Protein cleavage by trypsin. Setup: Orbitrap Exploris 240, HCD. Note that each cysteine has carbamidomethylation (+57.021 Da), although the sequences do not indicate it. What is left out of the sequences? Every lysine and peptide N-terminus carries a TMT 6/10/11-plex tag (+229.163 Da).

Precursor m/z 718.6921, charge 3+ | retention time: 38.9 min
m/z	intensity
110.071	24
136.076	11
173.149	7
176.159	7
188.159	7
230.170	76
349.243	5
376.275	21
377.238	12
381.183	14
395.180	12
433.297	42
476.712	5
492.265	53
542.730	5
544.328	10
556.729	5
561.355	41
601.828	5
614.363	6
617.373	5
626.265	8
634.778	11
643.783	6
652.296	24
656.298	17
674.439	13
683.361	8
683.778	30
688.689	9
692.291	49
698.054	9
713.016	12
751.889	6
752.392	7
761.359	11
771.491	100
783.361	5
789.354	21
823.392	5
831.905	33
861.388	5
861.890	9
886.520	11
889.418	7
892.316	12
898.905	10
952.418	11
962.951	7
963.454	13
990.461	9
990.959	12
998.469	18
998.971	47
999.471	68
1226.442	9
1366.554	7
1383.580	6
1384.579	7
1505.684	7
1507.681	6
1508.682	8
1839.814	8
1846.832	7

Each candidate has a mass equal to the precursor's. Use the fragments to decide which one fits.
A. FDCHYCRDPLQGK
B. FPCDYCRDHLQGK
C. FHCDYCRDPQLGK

A fits best.

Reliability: near certain
Ion assignments: y_1 (376.275) | y_2 (433.297) | y_3 (561.355) | y_4 (674.439) | y_5 (771.491) | y_6 (886.520) | y_8^2 (601.828) | y_9^2 (683.361) | y_10^2 (751.889) | y_11^2 (831.905) | y_12^2 (889.418) | b_1 (377.238) | b_2 (492.265) | b_3 (652.296) | b_4 (789.354) | b_4^2 (395.180) | b_5 (952.418) | b_5^2 (476.712) | b_6^2 (556.729) | b_7^2 (634.778) | b_8 (1383.580) | b_8^2 (692.291) | b_11^2 (861.388) | y_3-NH3 (544.328) | y_11-NH3^2 (823.392) | b_7-NH3^2 (626.265) | b_8-NH3 (1366.554) | b_8-NH3^2 (683.778) | a_1 (349.243) | a_4 (761.359) | parent-NH3^3 (713.016) | imm(H) (110.071) | imm(Y) (136.076) | whole tag (230.170) | y_10^2 M+1 (752.392) | b_11^2 M+1 (861.890) | b_8 M+1 (1384.579)